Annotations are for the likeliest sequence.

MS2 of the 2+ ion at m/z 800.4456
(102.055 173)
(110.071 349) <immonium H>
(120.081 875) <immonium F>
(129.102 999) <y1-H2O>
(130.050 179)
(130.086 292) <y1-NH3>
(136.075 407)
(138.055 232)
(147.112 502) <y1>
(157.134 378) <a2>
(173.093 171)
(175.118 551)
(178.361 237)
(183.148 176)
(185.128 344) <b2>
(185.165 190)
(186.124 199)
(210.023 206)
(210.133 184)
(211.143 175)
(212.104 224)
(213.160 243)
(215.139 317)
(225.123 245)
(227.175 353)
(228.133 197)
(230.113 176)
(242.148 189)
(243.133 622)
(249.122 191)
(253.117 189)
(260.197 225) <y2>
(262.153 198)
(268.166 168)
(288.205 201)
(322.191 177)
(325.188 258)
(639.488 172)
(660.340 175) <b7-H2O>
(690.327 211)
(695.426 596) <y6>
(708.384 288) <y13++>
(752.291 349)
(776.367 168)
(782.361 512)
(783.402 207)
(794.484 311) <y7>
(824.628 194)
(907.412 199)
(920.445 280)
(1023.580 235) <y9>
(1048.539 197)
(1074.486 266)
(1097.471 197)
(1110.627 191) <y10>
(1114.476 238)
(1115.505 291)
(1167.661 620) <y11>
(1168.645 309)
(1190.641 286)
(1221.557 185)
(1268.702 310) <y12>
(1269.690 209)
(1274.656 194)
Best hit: LAFTGSTQVGQHILK
Match probability: 99%
Modified residues: none; Calculated monoisotopic mass: 1598.8780 Da; Backbone bonds with an ion: 9 of 14; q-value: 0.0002; Source protein: Aldehyde dehydrogenase (VC_1819, Q9KR28); Residues: 236-250; Neutral mass: 1598.877 Da; Order not shown by the fragments: L1-A2, T7-Q8, G10-I13

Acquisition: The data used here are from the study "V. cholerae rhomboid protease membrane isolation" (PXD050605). Sampled organism(s): Vibrio cholerae O1 biovar El Tor str. N16961. Experimental condition: strain: N16961; material: membrane fraction; fraction: gel band 10. Digestion protease: trypsin. Spectrometer: Orbitrap Fusion Lumos.